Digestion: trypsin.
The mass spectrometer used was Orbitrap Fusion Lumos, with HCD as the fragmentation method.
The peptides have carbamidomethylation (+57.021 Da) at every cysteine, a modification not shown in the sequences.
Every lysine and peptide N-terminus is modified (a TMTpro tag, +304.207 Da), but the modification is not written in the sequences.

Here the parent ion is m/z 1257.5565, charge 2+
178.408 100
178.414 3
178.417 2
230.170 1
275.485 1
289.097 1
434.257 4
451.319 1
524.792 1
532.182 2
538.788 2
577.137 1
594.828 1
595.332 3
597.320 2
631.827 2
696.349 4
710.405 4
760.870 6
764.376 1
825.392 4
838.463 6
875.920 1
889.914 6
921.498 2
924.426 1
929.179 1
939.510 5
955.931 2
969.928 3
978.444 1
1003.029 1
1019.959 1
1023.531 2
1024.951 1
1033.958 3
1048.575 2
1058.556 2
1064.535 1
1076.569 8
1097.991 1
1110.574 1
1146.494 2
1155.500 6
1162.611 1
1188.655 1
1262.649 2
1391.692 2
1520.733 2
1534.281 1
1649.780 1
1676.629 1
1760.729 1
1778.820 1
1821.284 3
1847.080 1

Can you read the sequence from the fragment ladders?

The 2+ precursor ion, m/z 1257.5565, has neutral mass 2513.098 Da.

b series | from N-terminus | start H+ (1.007):
b1 434.257: +433.250 = E with the terminal +304.21
b2 597.320: +163.063 = Y
b3 710.405: +113.085 = L/I
b4 838.463: +128.058 = Q
b5 939.510: +101.047 = T
b6 1076.569: +137.059 = H
b7 1262.649: +186.080 = W
b8 1391.692: +129.043 = E
b9 1520.733: +129.041 = E
b10 1649.780: +129.047 = E
b11 1778.820: +129.040 = E
Last b -> MH+ - H2O (whole peptide): 717.28 = a gap that this step does not resolve

Partial sequence: EYLQTHWEEEE{717.28}. I and L are not distinguished.

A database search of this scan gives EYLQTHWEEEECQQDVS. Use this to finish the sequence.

- C[+57.0215]QQDVS: calculated 717.275, observed 717.28
Calculated mass 2513.098 Da; observed 2513.098 Da.

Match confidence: 0.99
Peaks accounted for: 434.257 = b1 +E, 597.320 = b2 +Y, 710.405 = b3 +L, 838.463 = b4 +Q, 939.510 = b5 +T, 1076.569 = b6 +H, 1262.649 = b7 +W, 1391.692 = b8 +E, 696.349 = b8 2+, 1520.733 = b9 +E, 760.870 = b9 2+, 1649.780 = b10 +E, 825.392 = b10 2+, 1778.820 = b11 +E, 889.914 = b11 2+, 969.928 = b12 2+ +C, 1033.958 = b13 2+ +Q, 1097.991 = b14 2+ +Q, 1155.500 = b15 2+ +D, 921.498 = b5-H2O, 1058.556 = b6-H2O, 1024.951 = b13-H2O 2+, 1146.494 = b15-H2O 2+, 1048.575 = a6, 532.182 = int. CQQD